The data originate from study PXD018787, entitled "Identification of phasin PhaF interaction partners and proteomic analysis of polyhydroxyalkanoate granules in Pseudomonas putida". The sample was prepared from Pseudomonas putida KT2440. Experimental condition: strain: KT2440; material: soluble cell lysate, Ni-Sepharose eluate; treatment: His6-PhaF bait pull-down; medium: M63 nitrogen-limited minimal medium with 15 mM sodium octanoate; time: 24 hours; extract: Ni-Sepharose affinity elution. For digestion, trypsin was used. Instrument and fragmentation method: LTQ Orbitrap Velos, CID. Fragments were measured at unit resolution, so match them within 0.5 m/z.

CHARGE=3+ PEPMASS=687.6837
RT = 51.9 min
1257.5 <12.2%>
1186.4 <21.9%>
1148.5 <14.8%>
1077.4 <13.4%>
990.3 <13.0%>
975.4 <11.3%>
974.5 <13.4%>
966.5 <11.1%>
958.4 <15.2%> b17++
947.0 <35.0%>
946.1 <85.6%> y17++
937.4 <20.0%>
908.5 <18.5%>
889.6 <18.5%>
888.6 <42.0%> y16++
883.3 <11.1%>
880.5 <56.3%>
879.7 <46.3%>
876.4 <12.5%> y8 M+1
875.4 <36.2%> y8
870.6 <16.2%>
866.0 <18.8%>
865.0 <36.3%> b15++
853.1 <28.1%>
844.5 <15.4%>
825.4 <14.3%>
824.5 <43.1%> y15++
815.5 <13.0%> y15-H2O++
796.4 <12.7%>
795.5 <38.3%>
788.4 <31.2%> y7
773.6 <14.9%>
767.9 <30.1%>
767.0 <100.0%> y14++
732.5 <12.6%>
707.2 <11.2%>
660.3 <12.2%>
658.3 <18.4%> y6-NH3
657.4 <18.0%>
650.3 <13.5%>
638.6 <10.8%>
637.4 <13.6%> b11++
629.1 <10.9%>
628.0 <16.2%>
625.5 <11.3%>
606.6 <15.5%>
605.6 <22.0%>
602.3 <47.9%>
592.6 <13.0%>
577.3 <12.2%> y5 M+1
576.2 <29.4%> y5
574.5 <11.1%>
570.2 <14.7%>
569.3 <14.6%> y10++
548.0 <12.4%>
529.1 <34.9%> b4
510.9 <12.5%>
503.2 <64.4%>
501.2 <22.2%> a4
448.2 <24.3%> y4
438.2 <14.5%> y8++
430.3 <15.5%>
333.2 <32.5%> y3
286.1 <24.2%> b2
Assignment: [Carbamidomethyl]-IDQDGPKLFDSLVKDGEK, probability 0.55; ID[Carbamidomethyl]QDGPKLFDSLVKDGEK, probability 0.15